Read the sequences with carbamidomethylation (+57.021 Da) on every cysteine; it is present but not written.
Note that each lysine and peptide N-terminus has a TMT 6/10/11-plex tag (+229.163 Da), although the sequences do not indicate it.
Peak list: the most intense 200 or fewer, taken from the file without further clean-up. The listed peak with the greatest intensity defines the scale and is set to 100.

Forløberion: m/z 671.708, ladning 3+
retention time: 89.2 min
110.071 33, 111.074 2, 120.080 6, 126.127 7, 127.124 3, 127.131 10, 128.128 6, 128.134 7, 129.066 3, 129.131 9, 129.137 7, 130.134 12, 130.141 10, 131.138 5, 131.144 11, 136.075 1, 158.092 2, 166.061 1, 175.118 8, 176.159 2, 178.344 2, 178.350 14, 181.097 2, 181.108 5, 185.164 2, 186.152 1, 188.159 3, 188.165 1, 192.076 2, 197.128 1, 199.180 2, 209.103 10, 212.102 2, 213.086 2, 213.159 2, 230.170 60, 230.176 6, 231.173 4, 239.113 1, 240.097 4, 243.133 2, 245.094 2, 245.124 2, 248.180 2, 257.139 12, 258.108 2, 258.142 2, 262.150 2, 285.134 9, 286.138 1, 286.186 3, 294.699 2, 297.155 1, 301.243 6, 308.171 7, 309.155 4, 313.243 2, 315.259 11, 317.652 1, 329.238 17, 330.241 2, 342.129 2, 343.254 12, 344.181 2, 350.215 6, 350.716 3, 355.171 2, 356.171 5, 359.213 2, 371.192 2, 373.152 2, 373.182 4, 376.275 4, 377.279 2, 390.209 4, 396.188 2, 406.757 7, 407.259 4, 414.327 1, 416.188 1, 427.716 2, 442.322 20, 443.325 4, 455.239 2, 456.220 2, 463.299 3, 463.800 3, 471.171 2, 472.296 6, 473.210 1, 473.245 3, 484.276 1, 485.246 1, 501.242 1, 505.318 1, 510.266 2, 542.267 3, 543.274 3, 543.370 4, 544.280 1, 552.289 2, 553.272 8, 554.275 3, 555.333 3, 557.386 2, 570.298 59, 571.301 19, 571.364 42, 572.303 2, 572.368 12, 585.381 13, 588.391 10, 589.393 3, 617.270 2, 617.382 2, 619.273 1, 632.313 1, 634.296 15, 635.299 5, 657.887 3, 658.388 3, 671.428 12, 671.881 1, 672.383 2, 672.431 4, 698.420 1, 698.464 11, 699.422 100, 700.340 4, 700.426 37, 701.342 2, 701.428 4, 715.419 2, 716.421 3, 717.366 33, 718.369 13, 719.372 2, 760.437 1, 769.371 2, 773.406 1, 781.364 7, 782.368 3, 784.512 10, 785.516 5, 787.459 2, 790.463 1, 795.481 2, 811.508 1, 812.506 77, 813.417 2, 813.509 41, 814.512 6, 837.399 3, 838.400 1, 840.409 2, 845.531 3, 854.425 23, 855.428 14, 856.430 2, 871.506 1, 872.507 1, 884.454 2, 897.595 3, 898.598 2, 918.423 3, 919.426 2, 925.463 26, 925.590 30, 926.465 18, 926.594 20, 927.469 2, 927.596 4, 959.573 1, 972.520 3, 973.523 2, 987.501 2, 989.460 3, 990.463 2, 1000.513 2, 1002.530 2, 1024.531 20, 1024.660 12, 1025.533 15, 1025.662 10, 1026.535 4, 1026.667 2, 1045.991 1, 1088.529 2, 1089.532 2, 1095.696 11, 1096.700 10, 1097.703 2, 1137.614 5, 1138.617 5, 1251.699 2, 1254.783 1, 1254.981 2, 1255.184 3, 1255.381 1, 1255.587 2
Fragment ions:
175.12 y1
262.15 y2
390.21 y3
634.30 y5
317.65 y5^2+
781.36 y6
918.42 y7
989.46 y8
1088.53 y9
329.24 b1
442.32 b2
571.36 b3
699.42 b4
812.51 b5
925.59 b6
1024.66 b7
1095.70 b8
158.09 y1-17
245.12 y2-17
373.18 y3-17
473.25 y4-64
570.30 y5-64
617.27 y5-17
717.37 y6-64
854.43 y7-64
925.46 y8-64
1024.53 y9-64
1137.61 y10-64
795.48 b5-17
301.24 a1
414.33 a2
543.37 a3
671.43 a4
784.51 a5
897.60 a6
181.11 int(AH-28)
185.16 int(IV-28)
209.10 int(AH)
213.16 int(IV)
240.10 int(EQ-18)
243.13 int(LE)
245.09 int(PM(+15.99))
257.14 int(HF-28)
258.11 int(EQ)
285.13 int(HF)
308.17 int(VAH)
356.17 int(AHF)
371.19 int(LEQ)
373.15 int(PM(+15.99)Q)
455.24 int(VAHF)
484.28 int(LEQL)
110.07 imm H
120.08 imm F
230.17 whole tag
126.13 reporter
127.12 reporter
127.13 reporter
128.13 reporter
128.13 reporter
129.13 reporter
129.14 reporter
130.13 reporter
130.14 reporter
131.14 reporter
131.14 reporter
111.07 imm H iso1
231.17 whole tag iso1
258.14 int(HF-28) iso1
286.14 int(HF) iso1
330.24 b1 iso1
443.33 b2 iso1
571.30 y5-64 iso1
572.30 y5-64 iso2
572.37 b3 iso1
635.30 y5 iso1
672.43 a4 iso1
700.43 b4 iso1
701.43 b4 iso2
718.37 y6-64 iso1
719.37 y6-64 iso2
782.37 y6 iso1
785.52 a5 iso1
813.51 b5 iso1
814.51 b5 iso2
855.43 y7-64 iso1
856.43 y7-64 iso2
898.60 a6 iso1
919.43 y7 iso1
926.47 y8-64 iso1
926.59 b6 iso1
927.47 y8-64 iso2
927.60 b6 iso2
990.46 y8 iso1
1025.53 y9-64 iso1
1025.66 b7 iso1
1026.54 y9-64 iso2
1026.67 b7 iso2
1089.53 y9 iso1
1096.70 b8 iso1
1097.70 b8 iso2
1138.62 y10-64 iso1
Peptide matches:
  VLEQLIVAHFPM(+15.99)QSR - 99%
PTMs: oxidation on M12
Chemical formula: C88[13C]4H150N23[15N]O24S
Calculated monoisotopic mass: 2012.1080 Da
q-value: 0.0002
Protein match: DNA-dependent protein kinase catalytic subunit (PRKDC, P78527)
Protein positions: 1713-1727
Precursor neutral mass: 2012.102 Da
Residues the ladder does not order: P11-M12

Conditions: Species in the dataset: Homo sapiens and Mus musculus. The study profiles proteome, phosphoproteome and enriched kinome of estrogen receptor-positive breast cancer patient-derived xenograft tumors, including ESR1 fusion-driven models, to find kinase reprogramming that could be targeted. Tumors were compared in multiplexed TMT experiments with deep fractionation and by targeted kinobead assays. Sample conditions: material: patient-derived xenograft tumor; clinical group: ER-positive breast cancer; fraction: 04. Protease for the digest: trypsin. Which instrument and fragmentation? LTQ Orbitrap and HCD.